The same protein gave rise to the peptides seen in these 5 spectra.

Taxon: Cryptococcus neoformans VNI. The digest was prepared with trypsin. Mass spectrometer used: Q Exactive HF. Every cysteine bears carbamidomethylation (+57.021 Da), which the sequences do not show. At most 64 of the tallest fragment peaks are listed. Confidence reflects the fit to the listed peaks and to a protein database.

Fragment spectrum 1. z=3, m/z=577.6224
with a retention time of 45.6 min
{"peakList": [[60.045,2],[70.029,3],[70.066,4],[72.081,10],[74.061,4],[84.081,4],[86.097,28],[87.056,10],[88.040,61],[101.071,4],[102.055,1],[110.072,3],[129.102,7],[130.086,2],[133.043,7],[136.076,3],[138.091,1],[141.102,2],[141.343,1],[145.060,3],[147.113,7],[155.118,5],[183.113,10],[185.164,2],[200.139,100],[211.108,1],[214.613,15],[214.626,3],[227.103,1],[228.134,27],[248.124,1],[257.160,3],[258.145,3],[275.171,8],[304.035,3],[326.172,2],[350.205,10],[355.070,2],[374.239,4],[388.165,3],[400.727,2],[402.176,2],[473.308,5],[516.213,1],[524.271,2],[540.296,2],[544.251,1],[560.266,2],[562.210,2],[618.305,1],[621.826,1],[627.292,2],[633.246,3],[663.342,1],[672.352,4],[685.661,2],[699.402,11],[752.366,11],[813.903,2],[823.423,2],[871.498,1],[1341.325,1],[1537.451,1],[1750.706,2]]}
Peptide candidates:
1. NLCTYHAATPEVVQK (prob. 99%)
Labelled peaks: 70.066 [imm(P)] | 72.081 [imm(V)] | 74.061 [y1²⁺] | 84.081 [imm(K-NH3)] | 86.097 [imm(L/I)] | 87.056 [a1] | 101.071 [imm(Q)] | 102.055 [imm(E)] | 110.072 [imm(H)] | 129.102 [y1-H2O] | 130.086 [y1-NH3] | 133.043 [imm(C(cam))] | 136.076 [imm(Y)] | 138.091 [y2²⁺] | 147.113 [y1] | 200.139 [a2] | 211.108 [b2-NH3] | 227.103 [PE internal] | 228.134 [b2] | 257.160 [y2-H2O] | 258.145 [y2-NH3] | 275.171 [y2] | 326.172 [PEV internal] | 350.205 [y6²⁺] | 374.239 [y3] | 388.165 [b3] | 400.727 [y7²⁺] | 402.176 [TYH internal] | 473.308 [y4] | 540.296 [y10²⁺] | 562.210 [CTYH internal] | 621.826 [y11²⁺] | 663.342 [y12-H2O²⁺] | 672.352 [y12²⁺] | 699.402 [y6] | 752.366 [y13²⁺]

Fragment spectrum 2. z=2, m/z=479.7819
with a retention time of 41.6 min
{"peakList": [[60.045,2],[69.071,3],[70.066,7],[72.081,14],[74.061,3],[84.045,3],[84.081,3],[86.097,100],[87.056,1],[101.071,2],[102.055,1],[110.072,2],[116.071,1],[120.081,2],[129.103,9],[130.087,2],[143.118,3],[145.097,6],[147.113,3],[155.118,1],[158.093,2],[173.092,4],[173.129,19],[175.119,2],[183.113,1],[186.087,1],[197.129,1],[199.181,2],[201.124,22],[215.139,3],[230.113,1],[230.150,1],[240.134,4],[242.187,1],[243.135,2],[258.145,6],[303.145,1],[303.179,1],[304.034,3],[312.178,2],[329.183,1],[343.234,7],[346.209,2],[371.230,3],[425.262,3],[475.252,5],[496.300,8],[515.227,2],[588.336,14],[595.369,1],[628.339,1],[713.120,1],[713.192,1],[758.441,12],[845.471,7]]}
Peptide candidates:
1. ISGIIEQAK (prob. 99%)
Labelled peaks: 60.045 [imm(S)] | 84.045 [imm(E-H2O)] | 84.081 [imm(K-NH3)] | 86.097 [imm(L/I)] | 101.071 [imm(Q)] | 102.055 [imm(E)] | 129.103 [y1-H2O] | 130.087 [y1-NH3] | 147.113 [y1] | 173.129 [a2] | 183.113 [b2-H2O] | 201.124 [b2] | 215.139 [IE-CO internal] | 230.150 [a3] | 240.134 [b3-H2O] | 243.135 [IE internal] | 258.145 [b3] | 329.183 [y3-NH3] | 343.234 [a4] | 346.209 [y3] | 371.230 [b4] | 475.252 [y4] | 588.336 [y5] | 758.441 [y7] | 845.471 [y8]

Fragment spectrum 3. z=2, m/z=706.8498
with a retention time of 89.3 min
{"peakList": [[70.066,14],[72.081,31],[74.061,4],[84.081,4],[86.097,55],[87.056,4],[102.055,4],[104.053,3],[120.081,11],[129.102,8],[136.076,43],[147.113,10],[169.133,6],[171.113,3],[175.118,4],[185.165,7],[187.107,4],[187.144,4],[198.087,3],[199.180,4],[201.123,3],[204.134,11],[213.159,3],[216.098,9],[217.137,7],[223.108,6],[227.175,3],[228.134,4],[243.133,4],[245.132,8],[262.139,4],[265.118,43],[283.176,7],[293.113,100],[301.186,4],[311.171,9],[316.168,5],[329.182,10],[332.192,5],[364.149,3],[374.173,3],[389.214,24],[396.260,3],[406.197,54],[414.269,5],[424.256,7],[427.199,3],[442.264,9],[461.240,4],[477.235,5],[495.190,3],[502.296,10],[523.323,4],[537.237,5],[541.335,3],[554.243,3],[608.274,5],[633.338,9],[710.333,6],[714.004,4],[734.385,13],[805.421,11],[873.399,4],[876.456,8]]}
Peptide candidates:
1. YELMAATMLGQGK (prob. 99%)
Labelled peaks: 74.061 [imm(T)] | 84.081 [imm(K-NH3)] | 86.097 [imm(L/I)] | 102.055 [imm(E)] | 104.053 [imm(M)] | 129.102 [y1-H2O] | 136.076 [imm(Y)] | 147.113 [y1] | 171.113 [LG internal] | 187.107 [y2-NH3] | 204.134 [y2] | 217.137 [LM-CO internal] | 243.133 [EL internal] | 245.132 [LM internal] | 265.118 [a2] | 293.113 [b2] | 316.168 [LMA internal] | 332.192 [y3] | 374.173 [ELM internal] | 389.214 [y4] | 406.197 [b3] | 502.296 [y5] | 537.237 [b4] | 608.274 [b5] | 633.338 [y6] | 734.385 [y7] | 805.421 [y8] | 876.456 [y9]
Likely interfering peptide: GGTLLVYGVYEDK (2+), giving 216.098 [b3] | 262.139 [y2] | 329.182 [b4] | 442.264 [b5] | 541.335 [b6] | 554.243 [y4] | 710.333 [y6] | 873.399 [y7]

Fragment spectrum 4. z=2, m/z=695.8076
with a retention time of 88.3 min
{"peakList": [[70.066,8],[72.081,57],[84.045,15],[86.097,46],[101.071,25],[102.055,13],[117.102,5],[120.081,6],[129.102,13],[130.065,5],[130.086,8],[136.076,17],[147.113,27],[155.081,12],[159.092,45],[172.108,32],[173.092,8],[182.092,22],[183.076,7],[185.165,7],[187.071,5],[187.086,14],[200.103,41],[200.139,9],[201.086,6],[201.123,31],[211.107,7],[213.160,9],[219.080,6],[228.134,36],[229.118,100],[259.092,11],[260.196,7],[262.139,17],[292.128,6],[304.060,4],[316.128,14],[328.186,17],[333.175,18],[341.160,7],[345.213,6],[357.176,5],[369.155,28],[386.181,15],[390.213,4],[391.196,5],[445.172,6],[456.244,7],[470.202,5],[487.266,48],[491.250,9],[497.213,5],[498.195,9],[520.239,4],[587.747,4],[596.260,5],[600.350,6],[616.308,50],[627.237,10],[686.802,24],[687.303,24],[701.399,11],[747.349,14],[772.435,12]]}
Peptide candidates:
1. QAWEEMPWADK (prob. 99%)
Labelled peaks: 70.066 [imm(P)] | 84.045 [imm(E-H2O)] | 101.071 [a1] | 102.055 [imm(E)] | 129.102 [y1-H2O] | 130.086 [y1-NH3] | 147.113 [y1] | 159.092 [imm(W)] | 172.108 [a2] | 182.092 [b2-H2O] | 183.076 [b2-NH3] | 187.071 [AD internal] | 200.103 [b2] | 259.092 [EE internal] | 262.139 [y2] | 316.128 [WE internal] | 333.175 [y3] | 369.155 [b3-NH3] | 386.181 [b3] | 445.172 [WEE internal] | 470.202 [PWAD internal] | 497.213 [b4-H2O] | 498.195 [b4-NH3] | 587.747 [y9-NH3²⁺] | 596.260 [y9²⁺] | 616.308 [y5] | 627.237 [b5-NH3] | 686.802 [parent-H2O²⁺] | 687.303 [parent-H2O²⁺ M+1] | 747.349 [y6]
Likely interfering peptide: VEVQYATLPGWK (2+), giving 229.118 [b2] | 328.186 [b3] | 390.213 [y3] | 456.244 [b4] | 487.266 [y4] | 600.350 [y5] | 701.399 [y6] | 772.435 [y7]

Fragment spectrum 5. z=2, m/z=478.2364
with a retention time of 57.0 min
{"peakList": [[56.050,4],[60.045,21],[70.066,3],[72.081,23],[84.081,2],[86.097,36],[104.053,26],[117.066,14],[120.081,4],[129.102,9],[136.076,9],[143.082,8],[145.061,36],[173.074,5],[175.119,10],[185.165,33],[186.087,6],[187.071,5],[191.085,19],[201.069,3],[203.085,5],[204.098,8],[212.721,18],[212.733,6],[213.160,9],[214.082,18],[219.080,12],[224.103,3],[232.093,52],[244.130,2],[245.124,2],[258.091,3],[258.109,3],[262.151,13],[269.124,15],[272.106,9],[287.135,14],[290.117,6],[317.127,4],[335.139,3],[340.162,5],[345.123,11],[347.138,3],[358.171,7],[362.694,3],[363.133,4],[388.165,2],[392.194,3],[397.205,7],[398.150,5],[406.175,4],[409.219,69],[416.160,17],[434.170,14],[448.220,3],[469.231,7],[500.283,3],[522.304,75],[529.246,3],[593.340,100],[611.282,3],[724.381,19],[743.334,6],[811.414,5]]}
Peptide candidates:
1. SGSMAIFSR (prob. 99%)
Labelled peaks: 60.045 [a1] | 86.097 [imm(L/I)] | 104.053 [imm(M)] | 117.066 [a2] | 120.081 [imm(F)] | 145.061 [b2] | 175.119 [y1] | 191.085 [SM-CO internal] | 201.069 [SM-H2O internal] | 203.085 [MA internal] | 204.098 [a3] | 214.082 [b3-H2O] | 219.080 [SM internal] | 232.093 [b3] | 245.124 [y2-NH3] | 262.151 [y2] | 272.106 [SMA-H2O internal] | 290.117 [SMA internal] | 335.139 [a4] | 345.123 [b4-H2O] | 347.138 [GSMA internal] | 362.694 [y6²⁺] | 363.133 [b4] | 392.194 [y3-NH3] | 397.205 [y7-H2O²⁺] | 406.175 [a5] | 409.219 [y3] | 416.160 [b5-H2O] | 434.170 [b5] | 469.231 [parent-H2O²⁺] | 522.304 [y4] | 529.246 [b6-H2O] | 593.340 [y5] | 724.381 [y6] | 811.414 [y7]

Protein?
Multifunctional fusion protein (CNAG_05602, J9W469).

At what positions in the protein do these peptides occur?
NLCTYHAATPEVVQK (72-86), QAWEEMPWADK (96-106), YELMAATMLGQGK (123-135), ISGIIEQAK (383-391), SGSMAIFSR (514-522).

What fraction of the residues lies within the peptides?
57 of 546 residues (10%).